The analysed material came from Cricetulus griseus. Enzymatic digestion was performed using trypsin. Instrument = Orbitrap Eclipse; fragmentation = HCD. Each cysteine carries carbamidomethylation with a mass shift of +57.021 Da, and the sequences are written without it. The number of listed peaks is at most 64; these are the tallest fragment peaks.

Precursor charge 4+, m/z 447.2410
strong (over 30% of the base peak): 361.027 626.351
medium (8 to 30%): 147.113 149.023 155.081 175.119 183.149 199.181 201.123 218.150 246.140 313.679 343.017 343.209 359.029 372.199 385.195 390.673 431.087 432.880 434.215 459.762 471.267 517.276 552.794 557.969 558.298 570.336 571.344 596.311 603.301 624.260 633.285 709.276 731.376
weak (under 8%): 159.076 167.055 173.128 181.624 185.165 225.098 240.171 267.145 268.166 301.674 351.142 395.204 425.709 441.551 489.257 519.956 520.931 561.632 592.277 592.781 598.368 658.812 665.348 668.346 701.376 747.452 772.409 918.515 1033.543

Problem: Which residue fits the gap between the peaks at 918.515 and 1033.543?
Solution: Taking the difference yields 115.028, in agreement with aspartate (D), residue mass 115.027.

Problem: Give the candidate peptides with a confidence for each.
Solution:
1. NNRPISADGNYRPLAK (prob. 99%)

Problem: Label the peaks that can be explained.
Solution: 147.113 y1 | 201.123 y2-NH3 | 218.150 y2 | 385.195 b3 | 425.709 b8-H2O^2 | 434.215 NYR internal | 459.762 y8^2 | 517.276 y9^2 | 519.956 y14^3 | 552.794 y10^2 | 557.969 y15^3 | 592.781 b11-H2O^2 | 596.311 y11^2 | 701.376 y13^2 | 747.452 y6 | 918.515 y8 | 1033.543 y9

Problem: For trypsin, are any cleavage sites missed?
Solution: None present.

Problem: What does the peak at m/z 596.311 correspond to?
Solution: Peak at m/z 596.311, assigned y11^2: the last 11 residues (SADGNYRPLAK), charge 2+.

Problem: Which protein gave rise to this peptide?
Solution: Pericentriolar material 1 protein isoform X1 (Pcm1, A0A9J7F475), residues 1088 to 1103 (shared; other genes: 1).